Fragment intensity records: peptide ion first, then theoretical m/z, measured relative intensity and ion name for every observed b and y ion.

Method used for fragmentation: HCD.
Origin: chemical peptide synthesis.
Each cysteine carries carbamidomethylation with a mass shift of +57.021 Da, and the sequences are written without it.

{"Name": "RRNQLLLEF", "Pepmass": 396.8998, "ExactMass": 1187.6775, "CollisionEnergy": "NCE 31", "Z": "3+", "productMz": [166.0863,278.1591,334.7012,391.2432,447.7852,512.3065], "i": [92,19,42,100,51,38], "ann": ["y1","b4++","b5++","b6++","b7++","b8++"]}

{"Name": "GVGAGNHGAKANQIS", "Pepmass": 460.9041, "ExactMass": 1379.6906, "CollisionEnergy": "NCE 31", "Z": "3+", "productMz": [106.0499,110.0706,157.0972,214.1186,219.1339,285.1557,347.1925,425.2199,456.2201,460.7385,461.2354,463.2462,517.7599,520.2676,532.2725,548.7783,581.7892,584.2969,593.2791,612.8076,660.3675,721.3376,731.4046,788.4261,925.4850], "i": [5,29,82,17,15,3,3,7,3,3,5,13,8,8,3,7,11,5,2,100,4,3,4,20,6], "ann": ["y1","Imm-H","b2","b3","y2","b4","y3","b10++","b6","b11++","y4","y9++","b12++","y10++","y5","y11++","b13++","y12++","b7","y13++","y6","b9","y7","y8","y9"]}

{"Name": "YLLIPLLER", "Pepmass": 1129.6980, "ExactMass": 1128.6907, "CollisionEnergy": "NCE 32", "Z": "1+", "productMz": [175.1190,277.1547,390.2387,600.3755,627.3824], "i": [100,72,99,21,93], "ann": ["y1","b2","b3","b5","y5"]}

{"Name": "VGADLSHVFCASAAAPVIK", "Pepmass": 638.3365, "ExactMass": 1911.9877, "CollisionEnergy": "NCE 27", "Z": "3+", "productMz": [147.1128,157.0972,228.1343,228.6627,260.1969,264.1812,299.6998,335.2183,340.6718,343.1612,359.2653,378.7343,390.2060,456.2453,456.3181,463.7402,494.2682,527.3552,543.2773,543.7555,567.8024,579.2740,598.3923,622.7900,658.3086,669.4294,680.3362,685.8661,693.8271,729.3821,756.4614,777.8721,779.4046,785.9241,827.4985,843.4376,878.9562,907.4669,926.4730,987.5292,1086.5037,1134.5975,1157.5408,1233.6660,1244.5729,1370.7250,1386.6471,1457.6842], "i": [7,32,10,1,12,1,1,4,2,12,1,5,4,3,47,3,3,31,2,16,2,9,79,10,4,59,17,12,4,17,73,2,13,21,28,23,31,100,16,12,7,15,11,7,2,1,1,1], "ann": ["y1","b2","b3","y4++","y2","y5++","y6++","y7++","b7++","b4","y3","y8++","b8++","b5","y4","b9++","y10++","y5","b6","b10++","y11++","b11++","y6","b12++","b13++","y7","b7","y13++","b14++","y14++","y8","b16++","b8","y15++","y9","y16++","y17++","y18++","b9","y10","b10","y11","b11","y12","b12","y13","b14","b15"]}